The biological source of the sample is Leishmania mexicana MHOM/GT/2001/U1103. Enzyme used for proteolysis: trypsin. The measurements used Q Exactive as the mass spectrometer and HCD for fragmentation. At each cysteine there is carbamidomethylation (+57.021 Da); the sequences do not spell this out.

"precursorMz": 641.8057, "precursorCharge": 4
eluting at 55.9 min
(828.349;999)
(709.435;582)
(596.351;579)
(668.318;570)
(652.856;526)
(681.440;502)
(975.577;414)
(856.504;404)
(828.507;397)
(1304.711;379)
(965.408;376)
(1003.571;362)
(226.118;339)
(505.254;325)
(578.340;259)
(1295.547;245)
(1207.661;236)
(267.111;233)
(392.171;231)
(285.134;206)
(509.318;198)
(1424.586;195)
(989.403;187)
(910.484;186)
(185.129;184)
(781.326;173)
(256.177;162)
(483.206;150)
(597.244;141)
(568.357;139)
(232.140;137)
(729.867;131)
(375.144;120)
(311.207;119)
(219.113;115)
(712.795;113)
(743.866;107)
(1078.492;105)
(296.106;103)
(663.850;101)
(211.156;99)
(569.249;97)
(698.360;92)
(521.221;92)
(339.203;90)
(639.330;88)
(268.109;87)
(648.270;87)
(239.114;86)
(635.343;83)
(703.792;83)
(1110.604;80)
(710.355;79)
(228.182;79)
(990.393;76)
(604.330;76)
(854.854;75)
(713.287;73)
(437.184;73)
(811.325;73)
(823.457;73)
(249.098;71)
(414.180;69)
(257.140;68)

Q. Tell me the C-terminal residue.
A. Arginine, i.e. R.

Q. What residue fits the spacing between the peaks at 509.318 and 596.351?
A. Observed 87.033, residue mass 87.032, matched to serine (S).

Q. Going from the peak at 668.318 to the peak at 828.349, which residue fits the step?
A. Observed difference: 160.031. Matching residue: cysteine (C) with carbamidomethylation. Residue mass: 160.031.

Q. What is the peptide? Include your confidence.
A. RVPVGSLFFHEGCLHCYLCGR (confidence 99%)

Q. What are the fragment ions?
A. 232.140 is y2, 392.171 is y3, 505.254 is y4, 668.318 is y5, 828.349 is y6, 965.408 is y7, 483.206 is y7 2+, 1078.492 is y8, 1295.547 is y10, 648.270 is y10 2+, 1424.586 is y11, 712.795 is y11 2+, 781.326 is y12 2+, 521.221 is y12 3+, 854.854 is y13 2+, 256.177 is b2, 509.318 is b5, 596.351 is b6, 709.435 is b7, 856.504 is b8, 1003.571 is b9, 635.343 is b11 2+, 663.850 is b12 2+, 743.866 is b13 2+, 375.144 is y3-NH3, 811.325 is y6-NH3, 703.792 is y11-H2O 2+, 578.340 is b6-H2O, 228.182 is a2, 568.357 is a6, 681.440 is a7, 828.507 is a8, 975.577 is a9, 239.114 is internal HE-CO, 249.098 is internal HE-H2O, 257.140 is internal FH-CO, 267.111 is internal HE, 285.134 is internal FH, 414.180 is internal FHE, 437.184 is internal CYL

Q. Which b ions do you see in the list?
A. b2, b5, b6, b7, b8, b9, b11, b12 and b13.

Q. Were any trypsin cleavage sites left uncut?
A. 1 altogether: after R1.